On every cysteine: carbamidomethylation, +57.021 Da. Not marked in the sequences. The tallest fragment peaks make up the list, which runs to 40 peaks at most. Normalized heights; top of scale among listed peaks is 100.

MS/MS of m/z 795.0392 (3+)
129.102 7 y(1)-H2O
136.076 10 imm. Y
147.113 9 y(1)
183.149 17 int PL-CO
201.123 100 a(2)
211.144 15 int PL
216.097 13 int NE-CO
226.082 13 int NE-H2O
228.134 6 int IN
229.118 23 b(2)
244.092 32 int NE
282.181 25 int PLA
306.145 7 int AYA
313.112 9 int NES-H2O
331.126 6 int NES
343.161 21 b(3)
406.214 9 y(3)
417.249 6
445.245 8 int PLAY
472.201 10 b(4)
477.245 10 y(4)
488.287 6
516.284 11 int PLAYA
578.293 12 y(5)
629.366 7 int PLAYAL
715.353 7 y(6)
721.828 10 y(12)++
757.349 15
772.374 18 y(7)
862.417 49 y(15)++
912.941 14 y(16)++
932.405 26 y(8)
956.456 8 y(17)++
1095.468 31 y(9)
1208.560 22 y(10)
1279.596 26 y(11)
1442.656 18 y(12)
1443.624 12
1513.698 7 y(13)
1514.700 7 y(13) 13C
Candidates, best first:
* DINESTPLAYALYCGHTACVK, very high
Formula: C103H159N27O34S2
Theoretical neutral mass: 2382.0984 Da
Mass error: -1.1 ppm
Cleavages seen: 17 of 20
Precursor neutral mass: 2382.096 Da

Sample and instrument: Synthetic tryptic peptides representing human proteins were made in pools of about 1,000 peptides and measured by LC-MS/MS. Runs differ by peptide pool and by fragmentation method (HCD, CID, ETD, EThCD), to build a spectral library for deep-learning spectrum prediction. Experimental condition: run type: standard; material: synthetic tryptic peptide pool. Fragmentation was carried out by HCD, with Orbitrap Fusion ETD as the instrument. Origin: chemical peptide synthesis.